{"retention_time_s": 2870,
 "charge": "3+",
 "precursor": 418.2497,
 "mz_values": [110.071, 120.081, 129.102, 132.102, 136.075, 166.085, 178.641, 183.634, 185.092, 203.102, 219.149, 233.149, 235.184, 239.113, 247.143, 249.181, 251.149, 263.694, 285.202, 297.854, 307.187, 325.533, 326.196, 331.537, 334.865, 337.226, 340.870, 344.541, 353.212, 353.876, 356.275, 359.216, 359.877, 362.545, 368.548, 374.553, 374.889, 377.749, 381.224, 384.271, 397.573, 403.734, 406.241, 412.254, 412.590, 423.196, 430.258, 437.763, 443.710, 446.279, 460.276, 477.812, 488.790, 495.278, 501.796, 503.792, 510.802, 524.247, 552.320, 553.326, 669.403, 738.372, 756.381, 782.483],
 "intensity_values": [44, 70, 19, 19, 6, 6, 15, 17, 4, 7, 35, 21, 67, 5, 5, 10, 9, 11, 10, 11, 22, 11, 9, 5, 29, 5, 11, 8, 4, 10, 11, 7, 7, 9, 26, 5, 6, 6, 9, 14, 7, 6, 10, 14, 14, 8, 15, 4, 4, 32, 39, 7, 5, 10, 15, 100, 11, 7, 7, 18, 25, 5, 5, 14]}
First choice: RKVLGDIHTTL - 99%
Modified residues: none | Theoretical neutral mass: 1251.7299 Da
Assignments: y(1) 132.10, y(2) 233.15, y(7) 756.38, b(2) 285.20, b(3) 384.27, b(4)²⁺ 249.18, b(6) 669.40, b(7) 782.48, b(8)²⁺ 460.28, b(9)²⁺ 510.80, y(7)-H2O 738.37, b(3)-H2O²⁺ 183.63, b(6)-H2O²⁺ 326.20, b(9)-H2O²⁺ 501.80, b(10)-H2O²⁺ 552.32, a(3) 356.28, internal GDIH 423.20, imm(H) 110.07

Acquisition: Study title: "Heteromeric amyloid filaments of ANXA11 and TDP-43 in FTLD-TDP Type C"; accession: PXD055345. The biological material was derived from Homo sapiens. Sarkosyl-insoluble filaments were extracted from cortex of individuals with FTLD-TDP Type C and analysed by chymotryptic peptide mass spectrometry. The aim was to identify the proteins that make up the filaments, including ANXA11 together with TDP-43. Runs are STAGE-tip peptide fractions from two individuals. Sample conditions: material: prefrontal cortex, sarkosyl-insoluble filament extract; clinical group: FTLD-TDP type C; extract: sarkosyl-insoluble, chymotrypsin digest; fraction: 4. The enzyme used for digestion was chymotrypsin. Spectra from Q Exactive Plus, fragmentation method HCD.